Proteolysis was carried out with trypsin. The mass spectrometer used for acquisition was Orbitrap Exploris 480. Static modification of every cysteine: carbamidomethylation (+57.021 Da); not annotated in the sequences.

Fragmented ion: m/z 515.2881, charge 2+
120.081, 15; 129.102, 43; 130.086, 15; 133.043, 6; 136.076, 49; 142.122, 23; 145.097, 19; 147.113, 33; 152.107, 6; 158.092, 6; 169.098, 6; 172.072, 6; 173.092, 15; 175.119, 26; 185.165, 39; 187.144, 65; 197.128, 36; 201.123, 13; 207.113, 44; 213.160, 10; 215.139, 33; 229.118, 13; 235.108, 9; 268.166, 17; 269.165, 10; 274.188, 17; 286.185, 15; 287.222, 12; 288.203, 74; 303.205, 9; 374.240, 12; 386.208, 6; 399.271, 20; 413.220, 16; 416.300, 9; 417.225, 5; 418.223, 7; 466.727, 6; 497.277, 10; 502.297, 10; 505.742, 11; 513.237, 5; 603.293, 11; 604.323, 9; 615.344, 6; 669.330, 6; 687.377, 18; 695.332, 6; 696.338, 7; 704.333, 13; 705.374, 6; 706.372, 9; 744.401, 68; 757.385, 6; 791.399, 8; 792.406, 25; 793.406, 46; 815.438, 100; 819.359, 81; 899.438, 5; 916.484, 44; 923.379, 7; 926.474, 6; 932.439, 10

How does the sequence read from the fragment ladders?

Precursor neutral mass is 1028.562 Da (m/z 515.2881, charge state 2+).

y series read C-terminus first; origin at water plus a proton (19.018):
y1 147.113: +128.095 = K
y? 303.205: +156.092 = a gap that fits R, or G + V (order open)
y? 374.240: +71.035 = A
y? 502.297: +128.057 = Q
y? 687.377: +185.080 = a gap that fits A + N, or G + Q (order open)
y? 744.401: +57.024 = G
y? 815.438: +71.037 = A
y? 916.484: +101.046 = T
Last y ion to whole peptide (MH+): 113.08 = L/I

Reading, N- to C-terminus: LTAG{185.080}QA{156.092}K (unresolved stretches are given as masses). L is written for L/I.

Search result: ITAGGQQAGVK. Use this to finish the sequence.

GQ weighs 185.080, for the gap of 185.080.
GV weighs 156.090, for the gap of 156.092.
Peptide mass: 1028.561 Da (calculated).

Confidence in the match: confident, 99%
Marked peaks: y1-H2O (129.102), y1-NH3 (130.086), y1 (147.113), a2 (187.144), b2-H2O (197.128), b2 (215.139), b3-H2O (268.166), y3 (303.205), y4 (374.240), y5 (502.297), y7 (687.377), y8 (744.401), y9 (815.438), y10 (916.484)